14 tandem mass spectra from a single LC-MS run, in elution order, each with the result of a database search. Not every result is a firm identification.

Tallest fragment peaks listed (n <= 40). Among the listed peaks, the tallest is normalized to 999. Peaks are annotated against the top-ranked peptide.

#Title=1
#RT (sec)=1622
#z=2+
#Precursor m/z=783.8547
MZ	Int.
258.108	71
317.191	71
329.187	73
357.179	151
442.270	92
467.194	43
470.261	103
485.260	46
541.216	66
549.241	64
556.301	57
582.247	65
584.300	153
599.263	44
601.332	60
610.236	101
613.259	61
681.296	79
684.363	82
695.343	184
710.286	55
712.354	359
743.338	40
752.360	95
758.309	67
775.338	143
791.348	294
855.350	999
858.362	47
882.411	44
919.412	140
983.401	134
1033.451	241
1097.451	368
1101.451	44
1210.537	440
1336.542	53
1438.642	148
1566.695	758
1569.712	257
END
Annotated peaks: 317.191 -> y3+, 758.309 -> y6+, 855.350 -> y7+, 983.401 -> y8+, 1097.451 -> y9+, 549.241 -> y9++, 1210.537 -> y10+, 1438.642 -> y12+, 258.108 -> b3+, 357.179 -> b4+, 470.261 -> b5+, 584.300 -> b6+, 712.354 -> b7+, 791.348 -> y7-CH4SO+, 919.412 -> y8-CH4SO+, 1033.451 -> y9-CH4SO+, 695.343 -> b7-NH3+, 684.363 -> a7+, 775.338 -> precursor-NH3++, 1566.695 -> precursor+
Leading candidate: AGEVINQPM[+31.9898]MM[+15.9949]AAR, 30%; else AGEVINQPMM[+31.9898]M[+15.9949]AAR, 30%; else AGEVINQPM[+31.9898]M[+15.9949]MAAR, 25%
Source protein: Vinculin (VCL, P18206)
Taxon: Homo sapiens

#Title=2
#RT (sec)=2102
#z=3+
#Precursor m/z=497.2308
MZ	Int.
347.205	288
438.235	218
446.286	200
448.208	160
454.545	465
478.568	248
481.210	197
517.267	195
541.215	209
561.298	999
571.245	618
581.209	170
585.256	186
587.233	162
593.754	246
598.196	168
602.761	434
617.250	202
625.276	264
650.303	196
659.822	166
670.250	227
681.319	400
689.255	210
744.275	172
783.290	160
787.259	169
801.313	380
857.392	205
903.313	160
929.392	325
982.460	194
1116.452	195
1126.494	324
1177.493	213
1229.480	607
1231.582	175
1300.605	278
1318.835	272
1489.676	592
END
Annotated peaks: 347.205 -> y3+, 561.298 -> y5+, 438.235 -> y8++, 1177.493 -> y10+, 681.319 -> y12++, 454.545 -> y12+++, 744.275 -> b7+, 801.313 -> b8+, 929.392 -> b9+, 783.290 -> b8-H2O+
Leading candidate: GALADYEGKDVATR plus an aluminium ion in place of three protons (+23.958 Da), site not determined, 90%
Source protein: Zinc finger protein 185 (ZNF185, O15231)
Taxon: Homo sapiens

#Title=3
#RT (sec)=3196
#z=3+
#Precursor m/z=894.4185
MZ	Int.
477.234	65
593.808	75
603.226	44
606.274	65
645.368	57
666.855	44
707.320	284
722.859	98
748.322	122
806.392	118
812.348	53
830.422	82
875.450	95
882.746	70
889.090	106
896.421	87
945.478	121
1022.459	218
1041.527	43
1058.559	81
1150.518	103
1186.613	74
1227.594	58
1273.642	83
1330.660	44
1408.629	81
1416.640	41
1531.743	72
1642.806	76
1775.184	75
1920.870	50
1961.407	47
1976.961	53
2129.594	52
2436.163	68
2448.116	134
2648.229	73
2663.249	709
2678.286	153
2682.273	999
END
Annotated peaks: 477.234 -> y4+, 606.274 -> y5+, 707.320 -> y6+, 806.392 -> y7+, 1022.459 -> y9+, 1150.518 -> y10+, 1408.629 -> y13+, 748.322 -> y14++, 812.348 -> y15++, 1227.594 -> y22++, 645.368 -> b5+, 945.478 -> b8+, 1058.559 -> b9+, 1186.613 -> b10+, 593.808 -> b10++, 1273.642 -> b11+, 1330.660 -> b12+, 722.859 -> b13++, 1531.743 -> b14+, 830.422 -> b15++, 2448.116 -> b22+, 2436.163 -> y22-H2O+, 1041.527 -> b9-NH3+, 1642.806 -> b15-NH3+
Leading candidate: VQW[+3.9949]KVDNALQSGNSQESVTEQDSK, 85%
Calculated mass: 2680.2576 Da
Order not shown by the fragments: V1-Q2, W3-V5, D6-A8, E16-S17, Q21-D22, S23-K24

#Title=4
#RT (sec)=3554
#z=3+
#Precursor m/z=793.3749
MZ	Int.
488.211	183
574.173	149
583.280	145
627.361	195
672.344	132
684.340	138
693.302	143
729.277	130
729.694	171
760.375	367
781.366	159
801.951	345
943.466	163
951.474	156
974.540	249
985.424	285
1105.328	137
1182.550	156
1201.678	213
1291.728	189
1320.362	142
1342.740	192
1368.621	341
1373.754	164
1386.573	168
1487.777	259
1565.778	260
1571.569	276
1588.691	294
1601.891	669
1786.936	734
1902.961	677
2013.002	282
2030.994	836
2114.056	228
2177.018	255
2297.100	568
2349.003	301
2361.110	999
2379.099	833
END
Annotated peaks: 974.540 -> y8+, 1201.678 -> y10+, 1487.777 -> y13+, 1786.936 -> y16+, 951.474 -> y17++, 2030.994 -> y18+, 2013.002 -> y18-H2O+, 574.173 -> b5-H2O+, 1386.573 -> b13-H2O+
Leading candidate: EAM[+15.9949]EDGEIDGNKVTLDW[+15.9949]AKPK, 30%; else EAM[+15.9949]EDGEIDGNKVTLDWAKP[+15.9949]K, 10%

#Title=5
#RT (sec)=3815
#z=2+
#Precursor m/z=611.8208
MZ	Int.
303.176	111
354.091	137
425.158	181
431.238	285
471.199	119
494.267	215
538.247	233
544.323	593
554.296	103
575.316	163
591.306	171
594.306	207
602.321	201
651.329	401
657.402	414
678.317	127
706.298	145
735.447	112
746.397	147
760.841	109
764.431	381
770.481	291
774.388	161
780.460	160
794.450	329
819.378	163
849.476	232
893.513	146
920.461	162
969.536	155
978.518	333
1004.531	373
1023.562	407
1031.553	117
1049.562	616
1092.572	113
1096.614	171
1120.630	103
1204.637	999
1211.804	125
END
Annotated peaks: 303.176 -> y2+, 431.238 -> y3+, 544.323 -> y4+, 657.402 -> y5+, 770.481 -> y6+, 354.091 -> b3+, 920.461 -> b8+, 1004.531 -> y8-H2O+, 774.388 -> b7-H2O+
Leading candidate: EAEVLLLQQR and an aluminium ion in place of three protons (+23.958 Da), position not fixed by the fragments, 90%
Source protein: Periplakin (PPL, O60437)
Taxon: Homo sapiens

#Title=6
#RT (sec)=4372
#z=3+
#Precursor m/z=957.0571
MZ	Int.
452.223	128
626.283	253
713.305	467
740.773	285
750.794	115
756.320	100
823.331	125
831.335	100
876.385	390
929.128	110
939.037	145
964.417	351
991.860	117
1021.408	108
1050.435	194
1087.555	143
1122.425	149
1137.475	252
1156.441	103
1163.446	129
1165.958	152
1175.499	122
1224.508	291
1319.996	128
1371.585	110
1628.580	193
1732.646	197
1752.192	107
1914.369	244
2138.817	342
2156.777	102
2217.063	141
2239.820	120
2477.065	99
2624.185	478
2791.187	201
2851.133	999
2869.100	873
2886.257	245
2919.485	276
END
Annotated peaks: 452.223 -> y4+, 626.283 -> y6+, 876.385 -> y8+, 1050.435 -> y10+, 1137.475 -> y11+, 1224.508 -> y12+, 1371.585 -> y13+, 1163.446 -> b11+, 823.331 -> b15++, 1732.646 -> b16+, 1122.425 -> b21++, 1165.958 -> b22++, 1319.996 -> y25-NH3++, 740.773 -> b14-H2O++, 1628.580 -> b15-NH3+, 2138.817 -> b20-H2O+
Leading candidate: RGSFDATGS[+79.9663]GFSM[+15.9949]TFSSSSYSSSGYGR, 30%; else RGS[+79.9663]FDATGSGFSM[+15.9949]TFSSSSYSSSGYGR, 30%; else RGSFDAT[+79.9663]GSGFSM[+15.9949]TFSSSSYSSSGYGR, 20%
Source protein: Plectin (PLEC, Q15149)
Taxon: Homo sapiens

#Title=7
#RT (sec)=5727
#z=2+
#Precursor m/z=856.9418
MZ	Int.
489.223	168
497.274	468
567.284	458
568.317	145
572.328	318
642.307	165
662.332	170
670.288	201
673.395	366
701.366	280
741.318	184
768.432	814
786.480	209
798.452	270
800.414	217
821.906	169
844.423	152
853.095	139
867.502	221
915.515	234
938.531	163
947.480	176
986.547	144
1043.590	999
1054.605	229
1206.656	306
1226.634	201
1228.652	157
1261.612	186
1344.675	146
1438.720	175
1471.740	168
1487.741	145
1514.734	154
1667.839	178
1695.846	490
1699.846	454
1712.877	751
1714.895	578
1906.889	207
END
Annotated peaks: 673.395 -> y6+, 786.480 -> y7+, 915.515 -> y8+, 986.547 -> y9+, 1043.590 -> y10+, 1206.656 -> y11+, 489.223 -> b4-H2O+, 1712.877 -> precursor+
Leading candidate: YLETYGAELTANVLR, 90%
Calculated mass: 1711.8781 Da
Source protein: Apoptosis-associated speck-like protein containing a CARD (PYCARD, Q9ULZ3)
Taxon: Homo sapiens
Order not shown by the fragments: Y1-T4, T10-R15

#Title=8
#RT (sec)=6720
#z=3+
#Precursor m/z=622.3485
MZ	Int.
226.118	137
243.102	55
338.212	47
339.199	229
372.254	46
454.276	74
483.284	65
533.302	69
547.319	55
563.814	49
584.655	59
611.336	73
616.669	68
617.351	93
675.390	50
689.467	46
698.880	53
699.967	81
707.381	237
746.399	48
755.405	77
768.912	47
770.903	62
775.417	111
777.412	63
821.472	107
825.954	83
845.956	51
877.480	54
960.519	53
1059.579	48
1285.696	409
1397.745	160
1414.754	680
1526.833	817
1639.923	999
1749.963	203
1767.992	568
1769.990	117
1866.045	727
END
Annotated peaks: 1285.696 -> y11+, 707.381 -> y12++, 1526.833 -> y13+, 1639.923 -> y14+, 1767.992 -> y15+, 226.118 -> b2+, 339.199 -> b3+, 845.956 -> b15++, 755.405 -> y13-NH3++, 1749.963 -> y15-H2O+, 616.669 -> precursor-NH3+++
Leading candidate: PQLLQNIN[-17.0265]GIIEAFRR, 15%; else PQLLQN[-17.0265]INGIIEAFRR, 15%

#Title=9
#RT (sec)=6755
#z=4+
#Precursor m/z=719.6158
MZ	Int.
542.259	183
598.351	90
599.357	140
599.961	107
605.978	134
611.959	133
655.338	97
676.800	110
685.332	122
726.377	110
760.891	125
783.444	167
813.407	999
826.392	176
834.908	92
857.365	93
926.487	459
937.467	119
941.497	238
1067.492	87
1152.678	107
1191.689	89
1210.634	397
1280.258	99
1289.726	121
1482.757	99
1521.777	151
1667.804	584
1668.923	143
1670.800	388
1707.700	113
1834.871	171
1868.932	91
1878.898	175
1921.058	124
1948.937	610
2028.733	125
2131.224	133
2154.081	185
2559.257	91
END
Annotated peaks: 542.259 -> y5+, 655.338 -> y6+, 726.377 -> y7+, 813.407 -> y8+, 926.487 -> y9+, 598.351 -> b6+, 760.891 -> b15++, 1667.804 -> b16+, 1878.898 -> b18+
Leading candidate: KVADALTNAVAHVDDM[+15.9949]PNALSALSDLHA, 85%; else KVADALTNAVAHVDDMP[+15.9949]NALSALSDLHA, 5%
Calculated mass: 2874.4182 Da
Source protein: Hemoglobin subunit alpha (HBA1, P69905)
Taxon: Homo sapiens
Order not shown by the fragments: K1-L6, T7-D15, P17-N18, S24-A28

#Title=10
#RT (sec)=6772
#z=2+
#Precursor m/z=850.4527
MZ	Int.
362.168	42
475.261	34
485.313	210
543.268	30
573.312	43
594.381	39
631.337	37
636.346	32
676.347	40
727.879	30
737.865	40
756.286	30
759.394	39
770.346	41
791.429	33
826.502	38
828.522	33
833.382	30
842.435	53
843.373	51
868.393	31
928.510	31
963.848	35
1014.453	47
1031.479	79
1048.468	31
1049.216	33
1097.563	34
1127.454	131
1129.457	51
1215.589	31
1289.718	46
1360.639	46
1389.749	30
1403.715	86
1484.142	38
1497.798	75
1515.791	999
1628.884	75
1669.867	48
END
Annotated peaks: -
Leading candidate: none found

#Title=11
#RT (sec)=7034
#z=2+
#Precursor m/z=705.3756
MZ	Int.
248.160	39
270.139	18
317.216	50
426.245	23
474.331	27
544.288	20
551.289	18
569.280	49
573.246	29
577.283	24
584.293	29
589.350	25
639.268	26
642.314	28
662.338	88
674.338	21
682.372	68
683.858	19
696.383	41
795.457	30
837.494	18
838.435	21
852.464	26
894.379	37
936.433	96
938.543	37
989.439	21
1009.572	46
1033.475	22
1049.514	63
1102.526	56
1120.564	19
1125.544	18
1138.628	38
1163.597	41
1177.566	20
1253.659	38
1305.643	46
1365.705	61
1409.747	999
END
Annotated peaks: -
Leading candidate: no confident match

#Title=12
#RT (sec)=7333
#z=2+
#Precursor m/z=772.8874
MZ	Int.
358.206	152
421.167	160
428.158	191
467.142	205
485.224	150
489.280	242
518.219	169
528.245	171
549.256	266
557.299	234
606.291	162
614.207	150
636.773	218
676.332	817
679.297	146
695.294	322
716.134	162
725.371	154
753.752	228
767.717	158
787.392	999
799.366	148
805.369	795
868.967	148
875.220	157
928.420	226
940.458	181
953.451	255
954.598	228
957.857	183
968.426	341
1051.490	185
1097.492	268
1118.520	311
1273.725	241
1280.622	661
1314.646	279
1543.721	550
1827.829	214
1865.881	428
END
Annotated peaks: 676.332 -> b6+, 805.369 -> b7+, 968.426 -> b8+, 1280.622 -> b11+, 953.451 -> y8-NH3+
Leading candidate: NLM[+15.9949]SLTEYQIAVF, 40%

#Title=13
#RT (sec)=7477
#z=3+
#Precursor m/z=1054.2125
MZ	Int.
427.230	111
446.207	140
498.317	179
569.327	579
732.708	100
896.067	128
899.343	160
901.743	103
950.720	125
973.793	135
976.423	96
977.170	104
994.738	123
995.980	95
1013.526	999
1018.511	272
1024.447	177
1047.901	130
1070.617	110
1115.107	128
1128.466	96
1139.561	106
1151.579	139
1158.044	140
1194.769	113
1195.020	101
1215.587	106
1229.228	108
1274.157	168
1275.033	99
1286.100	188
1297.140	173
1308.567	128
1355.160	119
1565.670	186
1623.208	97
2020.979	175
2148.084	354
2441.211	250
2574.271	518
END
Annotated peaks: -
Leading candidate: unknown

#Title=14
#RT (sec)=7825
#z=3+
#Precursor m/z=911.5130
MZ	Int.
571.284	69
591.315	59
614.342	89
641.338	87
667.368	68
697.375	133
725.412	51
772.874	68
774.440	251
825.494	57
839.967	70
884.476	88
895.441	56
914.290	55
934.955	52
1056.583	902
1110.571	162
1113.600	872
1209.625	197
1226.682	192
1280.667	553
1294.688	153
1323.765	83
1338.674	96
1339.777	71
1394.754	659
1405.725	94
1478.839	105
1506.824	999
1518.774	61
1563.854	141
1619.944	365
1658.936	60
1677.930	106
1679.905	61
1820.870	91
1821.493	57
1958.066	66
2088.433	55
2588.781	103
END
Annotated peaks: 774.440 -> y6+, 1056.583 -> y9+, 1113.600 -> y10+, 1226.682 -> y11+, 1339.777 -> y12+, 571.284 -> b6+, 1110.571 -> b13+, 1209.625 -> b14+, 1280.667 -> b15+, 697.375 -> b16++, 1506.824 -> b17+, 1619.944 -> b18+, 1658.936 -> b19-H2O+, 1478.839 -> a17+
Leading candidate: ATGNARPTGGVGAVALLIGPNAPLIFER, 90%
Calculated mass: 2731.5133 Da
Source protein: Hydroxymethylglutaryl-CoA synthase, cytoplasmic (HMGCS1, Q01581)
Taxon: Homo sapiens
Order not shown by the fragments: A1-R6, P7-A13, P20-A22, P23-R28

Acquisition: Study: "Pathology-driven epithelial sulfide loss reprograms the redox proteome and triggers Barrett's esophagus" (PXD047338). Species sampled: Homo sapiens. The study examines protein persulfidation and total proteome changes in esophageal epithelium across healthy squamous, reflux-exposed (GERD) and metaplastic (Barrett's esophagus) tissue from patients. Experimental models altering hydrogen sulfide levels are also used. Experimental condition: material: esophageal biopsy. The protease used was trypsin. The mass spectrometer used for acquisition was timsTOF Pro 2.